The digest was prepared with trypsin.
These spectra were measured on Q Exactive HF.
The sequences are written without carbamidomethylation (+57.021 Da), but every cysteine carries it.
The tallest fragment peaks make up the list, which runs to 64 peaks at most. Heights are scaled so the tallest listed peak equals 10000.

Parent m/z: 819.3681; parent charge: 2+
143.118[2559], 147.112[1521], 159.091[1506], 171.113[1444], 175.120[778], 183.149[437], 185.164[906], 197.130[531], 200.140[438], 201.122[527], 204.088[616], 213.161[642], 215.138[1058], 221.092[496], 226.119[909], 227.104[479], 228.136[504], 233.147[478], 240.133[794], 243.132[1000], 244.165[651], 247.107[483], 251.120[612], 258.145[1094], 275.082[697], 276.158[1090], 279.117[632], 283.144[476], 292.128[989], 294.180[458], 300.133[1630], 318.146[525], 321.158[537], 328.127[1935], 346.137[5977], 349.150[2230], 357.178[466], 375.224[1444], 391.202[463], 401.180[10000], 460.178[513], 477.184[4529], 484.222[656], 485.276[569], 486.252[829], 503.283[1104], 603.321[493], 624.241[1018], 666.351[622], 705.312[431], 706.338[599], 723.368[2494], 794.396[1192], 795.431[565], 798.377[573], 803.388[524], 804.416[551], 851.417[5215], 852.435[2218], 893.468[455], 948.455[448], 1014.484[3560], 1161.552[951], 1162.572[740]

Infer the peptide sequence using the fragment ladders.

For the precursor at m/z 819.3681 in charge state 2+, the neutral mass is 1636.722 Da.

y-ion ladder, read starting at the C-terminus, from H2O plus a proton (19.018):
y1 147.112: +128.094 = K
y2 276.158: +129.046 = E
y3 375.224: +99.066 = V
y4 503.283: +128.059 = Q
y5 666.351: +163.068 = Y
y6 723.368: +57.017 = G
y7 794.396: +71.028 = A
y8 851.417: +57.021 = G
y9 1014.484: +163.067 = Y
y10 1161.552: +147.068 = F
What is left from the last y ion to MH+: 476.18 = an unassigned stretch

The b ions, taken from the N-terminus, build up from a proton (1.007):
b? 346.137: +345.130 = an unassigned stretch
b? 477.184: +131.047 = M
b? 624.241: +147.057 = F

Reading, N- to C-terminus: {345.130}MFYGAGYQVEK (unresolved stretches are given as masses).

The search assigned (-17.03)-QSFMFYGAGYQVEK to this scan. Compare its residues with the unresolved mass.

345.130 Da is (-17.03)-QSF, whose residues add up to 345.132.
Calculated mass 1636.723 Da; observed 1636.722 Da.

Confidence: 0.99
Peak annotations:
y1 147.11
int. YG 221.09
int. FM-CO 251.12
y2-H2O 258.15
y2 276.16
int. FM 279.12
int. YQ 292.13
a3 318.15
b3-H2O 328.13
b3 346.14
int. GYQ 349.15
int. QVE 357.18
y3 375.22
b4 477.18
y4-H2O 485.28
y4-NH3 486.25
y4 503.28
b5 624.24
y5 666.35
y6-NH3 706.34
y6 723.37
y7 794.40
y8 851.42
y9 1014.48
y10 1161.55